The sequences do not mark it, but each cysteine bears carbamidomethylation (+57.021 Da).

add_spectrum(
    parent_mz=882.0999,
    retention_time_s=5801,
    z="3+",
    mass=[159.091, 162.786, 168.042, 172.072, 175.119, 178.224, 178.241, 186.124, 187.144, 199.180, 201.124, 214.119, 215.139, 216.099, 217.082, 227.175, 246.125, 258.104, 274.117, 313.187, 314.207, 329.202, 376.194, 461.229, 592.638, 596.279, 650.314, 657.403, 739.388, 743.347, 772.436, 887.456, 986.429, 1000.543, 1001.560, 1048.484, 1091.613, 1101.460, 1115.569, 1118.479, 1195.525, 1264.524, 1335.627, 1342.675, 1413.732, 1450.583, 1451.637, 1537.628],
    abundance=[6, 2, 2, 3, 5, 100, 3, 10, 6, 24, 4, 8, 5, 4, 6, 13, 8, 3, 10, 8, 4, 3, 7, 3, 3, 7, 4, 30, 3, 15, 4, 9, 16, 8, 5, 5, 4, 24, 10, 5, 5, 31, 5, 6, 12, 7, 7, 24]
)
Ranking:
  SEGQAM[Oxidation]QAGELIANLDLDDPSAVRK, probability 90%
Modifications: oxidation on M6 | Precursor mass error: -1.2 ppm | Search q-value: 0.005 | Termini: one end was not made by the enzyme
Ions assigned:
mz,ion
217.082,b2
329.202,y6 2+
657.403,y6
772.436,y7
887.456,y8
1000.543,y9
1101.460,b11-NH3
1115.569,y10
1118.479,b11
1413.732,y13

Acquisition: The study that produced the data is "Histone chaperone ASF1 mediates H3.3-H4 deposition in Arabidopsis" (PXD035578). Material from Arabidopsis thaliana was analysed. Conditions of this sample: strain: Col-0; method: IP-MS, 140 min gradient, Orbitrap. Protease used: trypsin. Fragmentation technique: HCD.